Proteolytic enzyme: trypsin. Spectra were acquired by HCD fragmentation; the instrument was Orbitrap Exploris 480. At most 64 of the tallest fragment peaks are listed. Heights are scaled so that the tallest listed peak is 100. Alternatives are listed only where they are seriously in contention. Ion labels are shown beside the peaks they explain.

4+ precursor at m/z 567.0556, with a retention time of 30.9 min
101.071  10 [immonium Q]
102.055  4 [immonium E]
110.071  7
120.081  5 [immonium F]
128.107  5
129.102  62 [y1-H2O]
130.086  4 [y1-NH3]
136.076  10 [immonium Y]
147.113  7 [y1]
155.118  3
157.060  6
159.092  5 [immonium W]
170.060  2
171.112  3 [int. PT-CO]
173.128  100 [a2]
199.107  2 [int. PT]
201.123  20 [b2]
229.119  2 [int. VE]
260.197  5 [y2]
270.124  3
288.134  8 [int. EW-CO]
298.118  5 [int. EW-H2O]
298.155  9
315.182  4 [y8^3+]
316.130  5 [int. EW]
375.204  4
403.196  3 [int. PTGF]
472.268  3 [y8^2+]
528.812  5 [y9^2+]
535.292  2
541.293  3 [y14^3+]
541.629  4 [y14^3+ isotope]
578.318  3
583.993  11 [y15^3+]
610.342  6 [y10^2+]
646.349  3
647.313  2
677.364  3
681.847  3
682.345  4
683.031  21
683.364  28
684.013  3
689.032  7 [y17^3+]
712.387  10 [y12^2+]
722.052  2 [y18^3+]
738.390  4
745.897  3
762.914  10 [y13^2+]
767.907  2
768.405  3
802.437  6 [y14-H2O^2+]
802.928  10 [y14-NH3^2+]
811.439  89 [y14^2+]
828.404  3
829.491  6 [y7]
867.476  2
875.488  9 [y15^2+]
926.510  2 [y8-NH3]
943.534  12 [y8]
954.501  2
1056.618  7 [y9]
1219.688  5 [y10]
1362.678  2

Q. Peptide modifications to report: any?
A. No modification to report.

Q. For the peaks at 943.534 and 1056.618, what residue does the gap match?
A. The step is 113.084; leucine or isoleucine (L/I) has residue mass 113.084 and matches it.

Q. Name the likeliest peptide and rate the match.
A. TVEWKPTGFYLNGERVQLK 0.99